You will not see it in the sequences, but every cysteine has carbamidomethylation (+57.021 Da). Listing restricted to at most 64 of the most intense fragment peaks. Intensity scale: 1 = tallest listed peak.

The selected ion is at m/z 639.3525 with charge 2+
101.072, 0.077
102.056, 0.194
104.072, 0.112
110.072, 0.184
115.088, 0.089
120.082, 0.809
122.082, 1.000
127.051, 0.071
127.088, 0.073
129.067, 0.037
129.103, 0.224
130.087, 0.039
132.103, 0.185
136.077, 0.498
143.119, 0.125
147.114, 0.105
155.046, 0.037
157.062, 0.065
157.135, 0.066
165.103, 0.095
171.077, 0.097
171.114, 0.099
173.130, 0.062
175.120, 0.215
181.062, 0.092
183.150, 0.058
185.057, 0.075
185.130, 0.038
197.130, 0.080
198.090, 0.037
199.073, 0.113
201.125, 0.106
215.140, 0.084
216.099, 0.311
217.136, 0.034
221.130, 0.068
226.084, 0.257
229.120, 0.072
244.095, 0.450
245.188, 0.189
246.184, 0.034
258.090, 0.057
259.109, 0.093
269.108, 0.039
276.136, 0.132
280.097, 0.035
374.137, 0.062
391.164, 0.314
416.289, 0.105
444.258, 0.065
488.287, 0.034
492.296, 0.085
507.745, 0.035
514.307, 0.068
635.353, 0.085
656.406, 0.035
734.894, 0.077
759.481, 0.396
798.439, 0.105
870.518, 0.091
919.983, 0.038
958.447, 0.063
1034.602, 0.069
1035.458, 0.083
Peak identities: 147.114 -> y1, 246.184 -> y2, 416.289 -> y4, 759.481 -> y7, 1034.602 -> y9, 244.095 -> b2, 391.164 -> b3, 129.103 -> y1-H2O, 130.087 -> y1-NH3, 870.518 -> y8-NH3, 226.084 -> b2-H2O, 374.137 -> b3-NH3, 216.099 -> a2, 514.307 -> internal PFVGI, 101.072 -> Imm-Q, 102.056 -> Imm-E, 120.082 -> Imm-F
Suggested sequence: NEFQPFVGIVK, 0.99
Mods: none
Mass error: +6.9 ppm
Bonds covered: 6 of 10
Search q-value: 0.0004
Observed mass: 1276.690 Da

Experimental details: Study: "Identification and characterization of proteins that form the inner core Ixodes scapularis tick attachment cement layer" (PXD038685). Species listed for the study: Ixodes scapularis and Oryctolagus cuniculus. Digested with trypsin. MS/MS acquired on Q Exactive HF.